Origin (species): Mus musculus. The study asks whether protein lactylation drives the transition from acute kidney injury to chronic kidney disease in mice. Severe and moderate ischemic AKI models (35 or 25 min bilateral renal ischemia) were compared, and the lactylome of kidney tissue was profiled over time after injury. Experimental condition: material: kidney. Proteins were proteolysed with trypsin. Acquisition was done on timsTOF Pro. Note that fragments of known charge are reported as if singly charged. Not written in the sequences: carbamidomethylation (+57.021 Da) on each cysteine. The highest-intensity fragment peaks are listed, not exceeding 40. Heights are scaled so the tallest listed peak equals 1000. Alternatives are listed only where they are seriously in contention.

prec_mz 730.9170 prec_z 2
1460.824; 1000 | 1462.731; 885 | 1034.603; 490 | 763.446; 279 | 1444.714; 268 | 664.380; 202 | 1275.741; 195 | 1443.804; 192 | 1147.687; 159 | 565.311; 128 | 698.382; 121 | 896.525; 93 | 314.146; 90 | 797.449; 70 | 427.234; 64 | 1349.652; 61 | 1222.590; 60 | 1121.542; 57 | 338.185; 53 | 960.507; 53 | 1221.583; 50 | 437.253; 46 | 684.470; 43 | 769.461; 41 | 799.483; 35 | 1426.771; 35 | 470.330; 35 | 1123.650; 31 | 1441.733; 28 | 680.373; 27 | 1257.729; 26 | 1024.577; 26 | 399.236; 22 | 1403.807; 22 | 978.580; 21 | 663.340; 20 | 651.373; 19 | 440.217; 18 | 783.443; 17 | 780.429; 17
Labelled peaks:
y2 338.185
y3 437.253
y4 565.311
y5 664.380
y6 763.446
y8 1034.603
y9 1147.687
y10 1275.741
y11 1403.807
b3 314.146
b4 427.234
b6 698.382
b7 797.449
b7^2 399.236
b8 896.525
b9 1024.577
b10 1123.650
b6-18 680.373
b7-17 780.429
a7 769.461
precursor 1460.824
Candidate peptides: {"GQQIGK(+86.04)VVQVYR": "90%"}
Modified residues: hydroxyisobutyrylation on K6
Chemical formula: C65H109N19O19
Theoretical neutral mass: 1459.8147 Da
Matched intensity: 62%
Bonds covered: 9 of 11
Residues the ladder does not order: G5-K6, Y11-R12